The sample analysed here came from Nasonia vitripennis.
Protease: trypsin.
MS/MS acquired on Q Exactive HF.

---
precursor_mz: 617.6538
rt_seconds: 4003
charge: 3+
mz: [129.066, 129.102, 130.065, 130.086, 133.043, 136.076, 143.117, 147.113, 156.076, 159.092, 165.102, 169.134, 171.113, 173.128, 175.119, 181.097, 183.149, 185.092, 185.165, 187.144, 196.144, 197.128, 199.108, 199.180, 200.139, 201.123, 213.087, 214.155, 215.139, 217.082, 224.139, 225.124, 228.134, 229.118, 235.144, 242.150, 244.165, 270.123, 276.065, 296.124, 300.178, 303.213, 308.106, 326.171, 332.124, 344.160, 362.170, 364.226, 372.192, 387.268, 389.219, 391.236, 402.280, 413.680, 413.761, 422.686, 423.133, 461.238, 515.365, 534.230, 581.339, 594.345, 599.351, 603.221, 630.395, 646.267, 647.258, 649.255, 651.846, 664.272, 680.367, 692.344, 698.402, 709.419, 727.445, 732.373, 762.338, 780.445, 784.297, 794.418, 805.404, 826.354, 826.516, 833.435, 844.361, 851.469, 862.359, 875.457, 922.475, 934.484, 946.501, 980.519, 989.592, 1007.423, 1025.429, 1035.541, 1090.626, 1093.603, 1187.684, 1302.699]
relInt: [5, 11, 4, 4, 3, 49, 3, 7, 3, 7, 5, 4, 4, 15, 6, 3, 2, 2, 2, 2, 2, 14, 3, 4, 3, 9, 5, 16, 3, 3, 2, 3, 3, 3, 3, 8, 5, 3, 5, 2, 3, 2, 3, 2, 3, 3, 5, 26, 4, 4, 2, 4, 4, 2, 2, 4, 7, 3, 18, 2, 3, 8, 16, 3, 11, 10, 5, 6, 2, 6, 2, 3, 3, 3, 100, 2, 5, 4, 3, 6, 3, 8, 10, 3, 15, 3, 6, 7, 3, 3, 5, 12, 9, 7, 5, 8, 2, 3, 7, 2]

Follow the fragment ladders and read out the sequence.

The uncharged mass of the precursor at m/z 617.6538 (3+) is 1849.940 Da.

y ladder as read from the C-terminus, with water plus a proton (19.018) as the base:
y1 147.113: +128.095 = K
y2 303.213: +156.100 = R
y3 402.280: +99.067 = V
y4 515.365: +113.085 = L/I
y5 630.395: +115.030 = D
y6 727.445: +97.050 = P
y7 826.516: +99.071 = V
y8 989.592: +163.076 = Y
y9 1090.626: +101.034 = T
y10 1187.684: +97.058 = P
y11 1302.699: +115.015 = D
What remains between the final y ion and the whole peptide (MH+)? 548.25 = an unresolved gap

From the N-terminus, the b series, with one proton (1.007) as its origin:
b2 242.150: +241.143 = a gap, perhaps L/I + Q
b3 389.219: +147.069 = F
b5 664.272: +275.053 = a gap, perhaps C(+57.02) + D
b(n) 1025.429: +361.157 = an unresolved gap

From b 389.219, y 1302.699 and the neutral mass: 160.04 = C(+57.02)

From these steps alone: {241.143}FC[+57.0215]DPTYVPDLVRK. Read L as L or I.

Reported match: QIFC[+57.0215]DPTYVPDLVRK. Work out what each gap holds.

QI weighs 241.143, for the gap of 241.143.
Its calculated mass is 1849.940 Da, and the precursor gives 1849.940.

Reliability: almost certain
Labelled peaks:
147.113: y1
303.213: y2
402.280: y3
515.365: y4
630.395: y5
727.445: y6
364.226: y6++
826.516: y7
413.761: y7++
989.592: y8
1090.626: y9
1187.684: y10
594.345: y10++
1302.699: y11
651.846: y11++
805.404: y13++
242.150: b2
389.219: b3
664.272: b5
1025.429: b8
129.102: y1-H2O
130.086: y1-NH3
224.139: b2-H2O
225.124: b2-NH3
372.192: b3-NH3
646.267: b5-H2O
647.258: b5-NH3
844.361: b7-H2O
1007.423: b8-H2O
214.155: a2
169.134: int VP-CO
171.113: int PT-CO
181.097: int PT-H2O
185.092: int DP-CO
197.128: int VP
199.108: int PT
201.123: int DL-CO
213.087: int DP
229.118: int DL
276.065: int C[+57.0215]D
308.106: int FC[+57.0215]
326.171: int PDL
344.160: int PTY-H2O
362.170: int PTY
423.133: int FC[+57.0215]D
461.238: int PTYV
581.339: int PDLVR
133.043: Imm-C(cam)
136.076: Imm-Y